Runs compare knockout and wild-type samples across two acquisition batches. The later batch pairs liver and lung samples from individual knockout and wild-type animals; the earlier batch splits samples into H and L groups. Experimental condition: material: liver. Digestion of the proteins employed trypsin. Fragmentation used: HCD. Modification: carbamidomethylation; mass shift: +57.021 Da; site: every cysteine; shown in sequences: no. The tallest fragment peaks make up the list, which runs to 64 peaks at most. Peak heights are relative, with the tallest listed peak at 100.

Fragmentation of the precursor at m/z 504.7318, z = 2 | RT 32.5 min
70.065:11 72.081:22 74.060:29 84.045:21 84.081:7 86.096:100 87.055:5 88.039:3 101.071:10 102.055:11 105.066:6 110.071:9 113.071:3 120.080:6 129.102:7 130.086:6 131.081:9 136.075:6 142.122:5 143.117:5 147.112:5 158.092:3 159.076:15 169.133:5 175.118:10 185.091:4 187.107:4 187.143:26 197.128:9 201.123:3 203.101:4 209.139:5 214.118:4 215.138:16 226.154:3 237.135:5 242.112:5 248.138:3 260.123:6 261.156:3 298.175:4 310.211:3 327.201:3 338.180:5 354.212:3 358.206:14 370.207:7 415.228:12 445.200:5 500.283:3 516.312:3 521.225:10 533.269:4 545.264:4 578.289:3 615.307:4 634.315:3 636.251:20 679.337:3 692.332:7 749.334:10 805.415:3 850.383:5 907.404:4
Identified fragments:
| m/z | ion |
|---|---|
| 175.12 | y1 +R |
| 521.23 | y3 +CW |
| 636.25 | y4 +D |
| 749.33 | y5 +L |
| 850.38 | y6 +T |
| 907.40 | y7 +G |
| 159.08 | b2 +TG |
| 260.12 | b3 +T |
| 158.09 | y1-NH3 |
| 445.20 | y7-H2O^2 |
| 242.11 | b3-H2O |
| 74.06 | a1 |
| 131.08 | a2 |
| 187.14 | TL-CO internal |
| 197.13 | TL-H2O internal |
| 215.14 | TL internal |
| 86.10 | immonium L/I |
| 88.04 | immonium D |
Peptide: TGTLDCWR 99%
Elemental formula: C42H65N13O14S; Error: -0.4 ppm; Cleavages seen: 6 of 7; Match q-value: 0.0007; Specificity: one end was not made by the enzyme; Residues whose order the peaks leave open: C6-W7